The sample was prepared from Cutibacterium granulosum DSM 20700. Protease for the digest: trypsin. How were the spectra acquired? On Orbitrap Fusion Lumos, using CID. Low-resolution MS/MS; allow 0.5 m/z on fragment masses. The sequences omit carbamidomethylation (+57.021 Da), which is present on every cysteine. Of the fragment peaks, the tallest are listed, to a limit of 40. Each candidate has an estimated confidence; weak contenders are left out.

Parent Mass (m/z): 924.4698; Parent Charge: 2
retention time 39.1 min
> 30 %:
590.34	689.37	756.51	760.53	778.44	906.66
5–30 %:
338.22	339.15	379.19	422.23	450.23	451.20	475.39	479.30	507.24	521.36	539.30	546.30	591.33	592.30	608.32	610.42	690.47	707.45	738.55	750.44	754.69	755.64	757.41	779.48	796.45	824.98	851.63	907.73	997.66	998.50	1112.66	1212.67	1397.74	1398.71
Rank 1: TVHIGEVDYKDTAMLR (high)
Mods: none
Formula: C80H130N22O26S
Precursor error: +0.2 ppm
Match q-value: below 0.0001
Taxon: Cutibacterium granulosum
Order not shown by the fragments: T1-H3, G5-V7, Y9-R16
Ions assigned:
* 338.22 = b3
* 689.37 = y6-NH3
* 690.47 = y6-NH3 13C
* 851.63 = b8
* 997.66 = y8
* 1112.66 = y9
* 1397.74 = y12
* 1398.71 = y12 13C